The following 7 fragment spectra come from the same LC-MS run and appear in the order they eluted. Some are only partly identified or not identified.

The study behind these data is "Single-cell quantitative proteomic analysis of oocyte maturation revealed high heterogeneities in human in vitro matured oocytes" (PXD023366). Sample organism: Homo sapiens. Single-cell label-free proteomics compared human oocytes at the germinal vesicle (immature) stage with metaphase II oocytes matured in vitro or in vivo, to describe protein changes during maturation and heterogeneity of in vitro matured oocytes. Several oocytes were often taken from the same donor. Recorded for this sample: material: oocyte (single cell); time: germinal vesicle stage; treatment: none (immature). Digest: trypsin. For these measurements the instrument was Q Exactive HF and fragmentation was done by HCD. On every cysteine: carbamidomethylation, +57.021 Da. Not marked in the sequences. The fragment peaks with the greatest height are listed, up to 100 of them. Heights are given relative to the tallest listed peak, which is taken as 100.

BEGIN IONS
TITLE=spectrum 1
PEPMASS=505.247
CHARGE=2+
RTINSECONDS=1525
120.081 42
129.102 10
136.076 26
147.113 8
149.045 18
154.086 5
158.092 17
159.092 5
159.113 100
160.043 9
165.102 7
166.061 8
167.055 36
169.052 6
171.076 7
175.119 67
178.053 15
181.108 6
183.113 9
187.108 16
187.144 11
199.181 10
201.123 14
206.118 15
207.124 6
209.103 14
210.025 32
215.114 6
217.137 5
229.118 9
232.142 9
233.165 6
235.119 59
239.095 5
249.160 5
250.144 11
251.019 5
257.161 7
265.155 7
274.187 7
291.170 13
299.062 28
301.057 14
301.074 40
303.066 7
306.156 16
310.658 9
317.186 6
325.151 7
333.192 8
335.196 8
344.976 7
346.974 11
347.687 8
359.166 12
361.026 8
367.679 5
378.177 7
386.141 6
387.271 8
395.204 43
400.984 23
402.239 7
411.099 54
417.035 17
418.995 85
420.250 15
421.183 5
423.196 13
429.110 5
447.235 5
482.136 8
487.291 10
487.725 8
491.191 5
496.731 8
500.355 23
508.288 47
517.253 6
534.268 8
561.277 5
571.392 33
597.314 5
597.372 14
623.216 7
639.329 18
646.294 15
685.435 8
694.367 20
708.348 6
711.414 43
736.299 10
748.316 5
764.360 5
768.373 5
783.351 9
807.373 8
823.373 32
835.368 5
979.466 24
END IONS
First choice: DIDILIVR with an iron(III) ion in place of three protons (+52.911 Da); the site is not settled
Confidence: tentative
Observed mass: 1008.479 Da
Peak labels: 158.092 is y1-NH3 | 175.119 is y1 | 201.123 is a2 | 229.118 is b2 | 257.161 is y2-NH3 | 274.187 is y2 | 387.271 is y3 | 496.731 is prec-NH3(2+) | 500.355 is y4

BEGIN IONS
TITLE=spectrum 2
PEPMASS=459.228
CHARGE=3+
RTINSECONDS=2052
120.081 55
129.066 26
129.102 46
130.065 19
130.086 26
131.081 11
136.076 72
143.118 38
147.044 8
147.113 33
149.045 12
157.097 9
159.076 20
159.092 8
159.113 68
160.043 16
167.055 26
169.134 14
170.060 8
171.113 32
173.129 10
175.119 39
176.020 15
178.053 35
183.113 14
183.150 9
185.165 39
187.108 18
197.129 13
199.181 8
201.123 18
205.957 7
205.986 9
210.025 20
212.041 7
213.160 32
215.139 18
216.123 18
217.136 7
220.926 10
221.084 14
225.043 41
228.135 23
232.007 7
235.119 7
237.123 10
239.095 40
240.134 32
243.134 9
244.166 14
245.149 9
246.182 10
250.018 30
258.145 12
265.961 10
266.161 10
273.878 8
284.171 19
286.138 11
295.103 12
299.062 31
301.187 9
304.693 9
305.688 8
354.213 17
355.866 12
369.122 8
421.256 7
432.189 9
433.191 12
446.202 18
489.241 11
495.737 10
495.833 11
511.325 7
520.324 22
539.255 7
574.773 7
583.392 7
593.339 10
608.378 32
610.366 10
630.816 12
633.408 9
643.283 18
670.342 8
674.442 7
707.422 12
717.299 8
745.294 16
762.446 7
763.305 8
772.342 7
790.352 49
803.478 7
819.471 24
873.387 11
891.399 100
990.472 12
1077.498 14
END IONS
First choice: GAVASVTFD(-18.01)DFHK
Confidence: tentative
Close rivals: GAVASVTFDD(-18.01)FHK - tentative
Observed mass: 1374.662 Da
Peak labels (top candidate): 120.081 is imm. F | 129.066 is b2 | 129.102 is y1-H2O | 130.086 is y1-NH3 | 147.113 is y1 | 216.123 is y3(2+) | 228.135 is b3 | 240.134 is int. VAS-H2O | 258.145 is int. VAS | 266.161 is y2-H2O | 284.171 is y2 | 446.202 is y7(2+) | 495.737 is y8(2+) | 539.255 is y9(2+) | 574.773 is y10(2+) | 643.283 is y5 | 772.342 is y6-H2O | 790.352 is y6 | 873.387 is y7-H2O | 891.399 is y7 | 990.472 is y8 | 1077.498 is y9

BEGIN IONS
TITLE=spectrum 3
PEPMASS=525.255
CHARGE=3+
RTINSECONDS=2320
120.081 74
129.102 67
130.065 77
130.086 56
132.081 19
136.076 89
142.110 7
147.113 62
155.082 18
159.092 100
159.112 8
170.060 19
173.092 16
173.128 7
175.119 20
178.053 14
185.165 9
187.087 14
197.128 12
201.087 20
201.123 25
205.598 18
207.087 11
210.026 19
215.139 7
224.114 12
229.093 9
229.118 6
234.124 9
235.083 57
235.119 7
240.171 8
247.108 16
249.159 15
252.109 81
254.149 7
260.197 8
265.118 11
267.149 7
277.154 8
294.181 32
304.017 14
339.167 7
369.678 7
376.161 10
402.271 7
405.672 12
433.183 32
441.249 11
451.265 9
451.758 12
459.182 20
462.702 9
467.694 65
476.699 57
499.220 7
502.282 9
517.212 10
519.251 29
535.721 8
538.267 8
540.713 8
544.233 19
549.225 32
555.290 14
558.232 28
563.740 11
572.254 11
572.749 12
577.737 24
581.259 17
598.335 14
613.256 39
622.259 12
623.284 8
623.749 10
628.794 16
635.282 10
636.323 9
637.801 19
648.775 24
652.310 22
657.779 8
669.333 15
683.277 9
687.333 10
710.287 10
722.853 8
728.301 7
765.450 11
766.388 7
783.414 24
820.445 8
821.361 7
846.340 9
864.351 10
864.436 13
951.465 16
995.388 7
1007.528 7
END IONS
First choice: EAVLYVDSQEAALK with a potassium ion in place of a proton (+37.956 Da) (unlocalised)
Confidence: fairly confident
Observed mass: 1572.743 Da
Peak labels: 129.102 is y1-H2O | 130.086 is y1-NH3 | 136.076 is imm. Y | 147.113 is y1 | 173.092 is a2 | 201.087 is b2 | 260.197 is y2 | 402.271 is y4 | 519.251 is prec-H2O(3+) | 572.254 is y10-H2O(2+) | 572.749 is y10-NH3(2+) | 581.259 is y10(2+) | 628.794 is y11-H2O(2+) | 637.801 is y11(2+) | 687.333 is y12(2+) | 722.853 is y13(2+)

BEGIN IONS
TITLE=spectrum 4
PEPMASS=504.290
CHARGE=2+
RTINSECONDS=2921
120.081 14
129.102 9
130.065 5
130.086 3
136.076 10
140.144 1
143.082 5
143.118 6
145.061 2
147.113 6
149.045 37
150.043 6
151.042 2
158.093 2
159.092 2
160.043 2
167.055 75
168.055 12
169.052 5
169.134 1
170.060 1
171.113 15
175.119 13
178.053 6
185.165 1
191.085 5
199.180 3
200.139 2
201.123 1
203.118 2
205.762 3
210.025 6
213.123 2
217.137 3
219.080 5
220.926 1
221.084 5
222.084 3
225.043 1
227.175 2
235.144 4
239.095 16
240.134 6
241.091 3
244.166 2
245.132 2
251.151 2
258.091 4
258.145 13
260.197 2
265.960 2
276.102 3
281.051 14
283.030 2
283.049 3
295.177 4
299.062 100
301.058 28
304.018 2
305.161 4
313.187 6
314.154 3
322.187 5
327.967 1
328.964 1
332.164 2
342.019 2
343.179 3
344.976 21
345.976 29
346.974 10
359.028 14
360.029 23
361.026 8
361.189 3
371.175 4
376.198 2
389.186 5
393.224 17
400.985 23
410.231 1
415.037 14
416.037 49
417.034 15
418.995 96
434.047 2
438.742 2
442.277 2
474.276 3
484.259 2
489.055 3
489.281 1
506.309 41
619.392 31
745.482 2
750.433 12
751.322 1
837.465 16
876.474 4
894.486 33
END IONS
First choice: LGSMILAFR
Confidence: confident
Theoretical neutral mass: 1006.5634 Da
Bond coverage: 8 of 8
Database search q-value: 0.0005
Observed mass: 1006.565 Da
Peak labels: 120.081 is imm. F | 143.118 is a2 | 158.093 is y1-NH3 | 171.113 is b2 | 175.119 is y1 | 240.134 is b3-H2O | 258.091 is int. GSM-H2O | 258.145 is b3 | 276.102 is int. GSM | 305.161 is y2-NH3 | 314.154 is int. SMI-H2O | 322.187 is y2 | 332.164 is int. SMI | 361.189 is a4 | 371.175 is b4-H2O | 376.198 is y3-NH3 | 389.186 is b4 | 393.224 is y3 | 410.231 is y7-H2O(2+) | 438.742 is y8-H2O(2+) | 484.259 is b5-H2O | 489.281 is y4-NH3 | 506.309 is y4 | 619.392 is y5 | 750.433 is y6 | 837.465 is y7 | 876.474 is y8-H2O | 894.486 is y8

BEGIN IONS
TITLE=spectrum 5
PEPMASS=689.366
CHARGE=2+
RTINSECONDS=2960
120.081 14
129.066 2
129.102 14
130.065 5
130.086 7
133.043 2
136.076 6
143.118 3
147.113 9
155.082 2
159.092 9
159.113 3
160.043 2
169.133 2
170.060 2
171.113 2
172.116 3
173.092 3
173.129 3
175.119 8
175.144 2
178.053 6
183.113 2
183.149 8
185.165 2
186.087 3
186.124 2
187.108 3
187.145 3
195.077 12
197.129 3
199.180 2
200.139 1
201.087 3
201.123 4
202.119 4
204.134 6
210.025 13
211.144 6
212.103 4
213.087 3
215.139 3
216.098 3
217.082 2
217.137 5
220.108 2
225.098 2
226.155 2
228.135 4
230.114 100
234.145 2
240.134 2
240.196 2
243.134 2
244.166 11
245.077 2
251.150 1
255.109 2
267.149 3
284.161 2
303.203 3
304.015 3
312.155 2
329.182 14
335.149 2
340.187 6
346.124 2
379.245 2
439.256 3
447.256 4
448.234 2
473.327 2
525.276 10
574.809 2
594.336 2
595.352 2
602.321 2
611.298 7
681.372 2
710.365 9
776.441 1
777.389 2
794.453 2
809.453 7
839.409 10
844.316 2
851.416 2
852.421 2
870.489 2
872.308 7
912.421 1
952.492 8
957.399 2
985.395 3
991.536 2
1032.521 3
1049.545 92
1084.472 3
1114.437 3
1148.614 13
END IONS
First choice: TQVPLEVYLCR
Confidence: confident
Theoretical neutral mass: 1376.7122 Da
Bond coverage: 9 of 10
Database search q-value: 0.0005
Observed mass: 1376.717 Da
Termini: one end was not made by the enzyme
Peak labels: 133.043 is imm. C(cam) | 136.076 is imm. Y | 169.133 is int. VP-CO | 175.119 is y1 | 183.149 is int. PL-CO | 197.129 is int. VP | 200.139 is int. QV-CO | 202.119 is a2 | 211.144 is int. PL | 212.103 is b2-H2O | 213.087 is b2-NH3 | 215.139 is int. LE-CO | 228.135 is int. QV | 230.114 is b2 | 243.134 is int. LE | 312.155 is b3-NH3 | 329.182 is b3 | 335.149 is y2 | 340.187 is int. PLE | 439.256 is int. VPLE | 448.234 is y3 | 525.276 is y8(2+) | 574.809 is y9(2+) | 602.321 is int. PLEVY | 611.298 is y4 | 710.365 is y5 | 839.409 is y6 | 952.492 is y7 | 1032.521 is y8-NH3 | 1049.545 is y8 | 1148.614 is y9

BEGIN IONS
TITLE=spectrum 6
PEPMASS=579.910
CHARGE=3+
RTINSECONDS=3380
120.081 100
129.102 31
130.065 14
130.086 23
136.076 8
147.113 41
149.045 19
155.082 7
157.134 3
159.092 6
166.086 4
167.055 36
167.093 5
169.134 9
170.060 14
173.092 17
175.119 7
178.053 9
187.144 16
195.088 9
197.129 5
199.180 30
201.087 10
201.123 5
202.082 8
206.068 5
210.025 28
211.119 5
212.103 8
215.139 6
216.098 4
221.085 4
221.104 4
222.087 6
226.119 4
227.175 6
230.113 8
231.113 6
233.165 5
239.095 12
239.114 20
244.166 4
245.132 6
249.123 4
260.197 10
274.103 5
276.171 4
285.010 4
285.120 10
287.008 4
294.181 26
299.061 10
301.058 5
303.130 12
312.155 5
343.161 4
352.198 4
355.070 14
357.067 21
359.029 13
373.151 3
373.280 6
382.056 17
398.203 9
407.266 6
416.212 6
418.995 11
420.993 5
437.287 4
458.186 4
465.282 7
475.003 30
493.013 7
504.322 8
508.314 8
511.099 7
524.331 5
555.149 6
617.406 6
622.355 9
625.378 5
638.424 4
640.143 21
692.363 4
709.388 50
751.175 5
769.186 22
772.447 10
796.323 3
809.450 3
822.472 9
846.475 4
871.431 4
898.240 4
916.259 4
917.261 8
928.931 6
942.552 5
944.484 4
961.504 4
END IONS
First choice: AEQEEEFISNTLFK plus an iron(III) ion in place of three protons (+52.911 Da), site not determined
Confidence: fairly confident
Observed mass: 1736.708 Da
Peak labels: 120.081 is imm. F | 129.102 is y1-H2O | 130.086 is y1-NH3 | 147.113 is y1 | 173.092 is a2 | 201.087 is b2 | 276.171 is y2-H2O | 285.120 is int. SNT-H2O | 294.181 is y2 | 303.130 is int. SNT | 407.266 is y3 | 416.212 is int. ISNT | 508.314 is y4 | 511.099 is b4 | 622.355 is y5 | 640.143 is b5 | 692.363 is y6-NH3 | 709.388 is y6 | 751.175 is b6-H2O | 769.186 is b6 | 822.472 is y7 | 898.240 is b7-H2O | 916.259 is b7

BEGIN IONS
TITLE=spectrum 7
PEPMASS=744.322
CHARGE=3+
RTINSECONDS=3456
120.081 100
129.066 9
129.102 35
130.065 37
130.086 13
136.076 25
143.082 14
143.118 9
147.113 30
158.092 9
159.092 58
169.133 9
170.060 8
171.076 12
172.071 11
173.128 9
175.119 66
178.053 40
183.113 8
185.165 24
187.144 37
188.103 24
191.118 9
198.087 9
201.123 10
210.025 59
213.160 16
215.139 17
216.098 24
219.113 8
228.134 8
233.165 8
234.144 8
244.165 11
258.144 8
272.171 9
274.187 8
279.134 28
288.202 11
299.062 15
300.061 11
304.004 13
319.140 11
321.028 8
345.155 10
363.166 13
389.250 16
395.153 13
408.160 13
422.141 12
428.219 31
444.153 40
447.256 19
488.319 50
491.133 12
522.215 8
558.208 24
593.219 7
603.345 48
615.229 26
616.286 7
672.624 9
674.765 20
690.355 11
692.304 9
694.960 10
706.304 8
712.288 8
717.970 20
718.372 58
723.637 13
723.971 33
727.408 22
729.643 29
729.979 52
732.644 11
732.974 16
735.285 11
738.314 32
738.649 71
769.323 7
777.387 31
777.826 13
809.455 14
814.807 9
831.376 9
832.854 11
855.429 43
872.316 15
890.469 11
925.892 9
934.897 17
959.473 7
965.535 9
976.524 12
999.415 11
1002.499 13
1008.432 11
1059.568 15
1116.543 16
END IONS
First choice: NTFWQGDIDNFHDDVTLR with a calcium ion in place of two protons (+37.947 Da); the site is not settled
Confidence: fairly confident
Observed mass: 2229.944 Da
Peak labels: 120.081 is imm. F | 158.092 is y1-NH3 | 159.092 is imm. W | 173.128 is int. VT-CO | 175.119 is y1 | 183.113 is int. VT-H2O | 187.144 is int. TL-CO | 188.103 is a2 | 198.087 is b2-H2O | 201.123 is int. VT | 215.139 is int. TL | 216.098 is b2 | 288.202 is y2 | 345.155 is b3-H2O | 363.166 is b3 | 389.250 is y3 | 428.219 is y7(2+) | 488.319 is y4 | 603.345 is y5 | 616.286 is y10(2+) | 672.624 is y16(3+) | 706.304 is y17(3+) | 718.372 is y6 | 738.314 is prec-H2O(3+) | 738.649 is prec-NH3(3+) | 777.826 is y13(2+) | 814.807 is b13(2+) | 832.854 is y14-H2O(2+) | 855.429 is y7 | 872.316 is b14(2+) | 925.892 is y15-H2O(2+) | 934.897 is y15(2+) | 999.415 is y16-H2O(2+) | 1002.499 is y8 | 1008.432 is y16(2+) | 1116.543 is y9